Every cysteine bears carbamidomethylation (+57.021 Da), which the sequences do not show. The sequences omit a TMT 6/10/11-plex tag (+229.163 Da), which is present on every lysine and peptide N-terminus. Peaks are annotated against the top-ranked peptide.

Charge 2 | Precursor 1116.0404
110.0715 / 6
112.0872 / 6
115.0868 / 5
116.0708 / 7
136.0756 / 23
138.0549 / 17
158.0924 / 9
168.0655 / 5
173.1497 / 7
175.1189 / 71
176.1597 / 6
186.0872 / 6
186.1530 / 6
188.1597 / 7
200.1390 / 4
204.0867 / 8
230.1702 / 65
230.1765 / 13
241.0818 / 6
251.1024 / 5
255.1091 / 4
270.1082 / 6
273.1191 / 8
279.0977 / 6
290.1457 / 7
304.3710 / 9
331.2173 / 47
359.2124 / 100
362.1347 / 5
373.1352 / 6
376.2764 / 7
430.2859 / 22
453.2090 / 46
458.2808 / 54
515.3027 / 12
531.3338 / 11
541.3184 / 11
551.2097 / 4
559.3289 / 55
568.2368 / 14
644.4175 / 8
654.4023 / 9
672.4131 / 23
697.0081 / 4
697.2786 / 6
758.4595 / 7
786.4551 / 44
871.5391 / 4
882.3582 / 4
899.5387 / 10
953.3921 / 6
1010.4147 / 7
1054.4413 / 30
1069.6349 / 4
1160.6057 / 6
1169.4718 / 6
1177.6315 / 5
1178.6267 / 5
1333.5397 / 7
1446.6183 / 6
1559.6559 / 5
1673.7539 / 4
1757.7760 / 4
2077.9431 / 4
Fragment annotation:
175.1189,y_1
290.1457,y_2
453.2090,y_3
568.2368,y_4
697.2786,y_5
882.3582,y_7
953.3921,y_8
1054.4413,y_9
1169.4718,y_10
1559.6559,y_13
359.2124,b_1
458.2808,b_2
559.3289,b_3
672.4131,b_4
786.4551,b_5
899.5387,b_6
1177.6315,b_8
158.0924,y_1-NH3
273.1191,y_2-NH3
551.2097,y_4-NH3
541.3184,b_3-H2O
654.4023,b_4-H2O
1160.6057,b_8-NH3
331.2173,a_1
430.2859,a_2
531.3338,a_3
644.4175,a_4
758.4595,a_5
871.5391,a_6
186.0872,internal GQ
251.1024,internal YD-CO
279.0977,internal YD
373.1352,internal QED
112.0872,imm. R-NH3
136.0756,imm. Y
230.1702,intact tag
1178.6267,b_8 iso1
Plausible peptides: {"EVTLNLYDTAGQEDYDR": "confident, 99%"}
Calculated mass: 2230.0593 Da | Share of listed intensity explained: 81% | Backbone bonds with an ion: 15 of 16 | Protein: Rho-related GTP-binding protein RhoF (RHOF, Q9HBH0) | Protein's organism: Homo sapiens

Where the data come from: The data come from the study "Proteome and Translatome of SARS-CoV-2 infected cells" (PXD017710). Source species: Homo sapiens. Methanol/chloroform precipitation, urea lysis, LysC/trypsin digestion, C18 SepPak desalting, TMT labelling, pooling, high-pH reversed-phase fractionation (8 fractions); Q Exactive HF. Recorded for this sample: run type: fraction series; material: cells; fraction: 1. The protease used was trypsin. Fragmentation: HCD; instrument: Q Exactive HF.